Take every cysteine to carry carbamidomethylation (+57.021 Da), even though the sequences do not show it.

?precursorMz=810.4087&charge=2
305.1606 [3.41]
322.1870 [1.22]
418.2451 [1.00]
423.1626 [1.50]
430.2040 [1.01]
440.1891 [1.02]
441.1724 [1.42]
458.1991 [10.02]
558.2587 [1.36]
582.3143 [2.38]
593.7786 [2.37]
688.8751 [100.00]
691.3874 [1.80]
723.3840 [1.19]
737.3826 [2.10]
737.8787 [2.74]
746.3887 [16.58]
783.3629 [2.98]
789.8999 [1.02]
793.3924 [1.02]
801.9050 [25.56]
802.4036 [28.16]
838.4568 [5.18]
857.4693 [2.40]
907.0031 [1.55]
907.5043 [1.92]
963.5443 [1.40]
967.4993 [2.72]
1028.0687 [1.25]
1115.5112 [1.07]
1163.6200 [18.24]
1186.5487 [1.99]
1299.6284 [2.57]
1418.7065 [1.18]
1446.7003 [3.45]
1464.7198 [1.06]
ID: ENGRPVEFGQALFR - highly likely, 85%; else none of these - less likely, 15%
Molecular formula: C72H110N22O21
Calculated mass: 1618.8216 Da
Backbone bonds with an ion: 6 of 13
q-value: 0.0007
Observed mass: 1618.803 Da
Residues whose order the peaks leave open: E1-N2, G3-R4, P5-V6, G9-L12, F13-R14
Annotated peaks:
mz,ion
322.1870,y2 +FR
691.3874,y6
838.4568,y7 +F
967.4993,y8 +E
1163.6200,y10 +PV
582.3143,y10^2+
688.8751,y12^2+ +GR
305.1606,y2-NH3
418.2451,y3-NH3
737.3826,y13-NH3^2+
440.1891,b4-NH3
801.9050,precursor-NH3^2+
737.8787,y13-NH3^2+ M+1
802.4036,precursor-NH3^2+ M+1

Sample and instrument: In terms of species, the sample is from Myxococcus xanthus. Experimental condition: material: cells; treatment: biotin 100 µM and cephalexin 35 µg/ml; time: 4 h; medium: 1% CTT liquid medium; extract: streptavidin enrichment of biotinylated proteins, on-bead tryptic digest. Proteolysis: trypsin. Mass spectrometer Orbitrap Exploris 480, fragmentation HCD.